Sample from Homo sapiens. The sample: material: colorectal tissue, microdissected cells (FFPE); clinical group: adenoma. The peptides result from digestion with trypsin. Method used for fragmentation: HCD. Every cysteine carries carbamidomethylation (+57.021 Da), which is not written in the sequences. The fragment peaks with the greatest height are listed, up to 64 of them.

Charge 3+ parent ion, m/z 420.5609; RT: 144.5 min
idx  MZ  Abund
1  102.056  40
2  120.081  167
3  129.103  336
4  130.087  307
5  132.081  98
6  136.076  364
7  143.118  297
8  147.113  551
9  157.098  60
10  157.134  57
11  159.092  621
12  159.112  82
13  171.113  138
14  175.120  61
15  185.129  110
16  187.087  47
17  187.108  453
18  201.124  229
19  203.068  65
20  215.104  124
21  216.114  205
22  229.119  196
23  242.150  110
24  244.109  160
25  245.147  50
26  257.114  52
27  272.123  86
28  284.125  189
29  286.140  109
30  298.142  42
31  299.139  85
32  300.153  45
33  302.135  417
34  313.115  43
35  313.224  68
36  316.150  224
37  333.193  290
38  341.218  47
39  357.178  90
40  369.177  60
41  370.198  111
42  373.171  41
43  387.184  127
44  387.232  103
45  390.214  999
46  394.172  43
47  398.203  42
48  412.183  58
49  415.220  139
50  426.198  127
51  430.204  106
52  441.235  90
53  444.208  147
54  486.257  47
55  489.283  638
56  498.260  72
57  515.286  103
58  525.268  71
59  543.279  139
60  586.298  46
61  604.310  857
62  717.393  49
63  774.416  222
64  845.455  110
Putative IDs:
1) VSDLAGLDVGWK	0.99
Elemental formula: C57H90N14O18 | Calculated monoisotopic mass: 1258.6558 Da | Precursor mass error: +4.1 ppm | Cleavages seen: 10 of 11 | Taxon: Homo sapiens | Precursor neutral mass: 1258.661 Da
Annotated peaks: 390.214 = y3+ | 604.310 = y5+ | 489.283 = y4+ | 159.092 = imm. W | 147.113 = y1+ | 187.108 = b2+ | 302.135 = b3+ | 129.103 = y1-H2O+ | 130.087 = y1-NH3+ | 143.118 = internal GL-CO | 333.193 = y2+ | 201.124 = internal DL-CO | 316.150 = internal SDL | 774.416 = y7+ | 216.114 = internal GW-CO | 229.119 = internal DL | 284.125 = b3-H2O+ | 244.109 = internal GW | 415.220 = b4+ | 543.279 = b6+ | 171.113 = internal GL | 215.104 = internal DV | 242.150 = internal LAG | 185.129 = internal LA | 845.455 = y8+ | 286.140 = internal GLD | 515.286 = a6+ | 357.178 = internal DLAG | 272.123 = internal DVG | 159.112 = a2+ | 525.268 = b6-H2O+ | 203.068 = internal SD | 157.098 = internal VG | 157.134 = internal LA-CO | 245.147 = y4++ | 717.393 = y6+ | 486.257 = b5+ | 586.298 = y5-H2O+ | 300.153 = internal DLA | 298.142 = internal SDL-H2O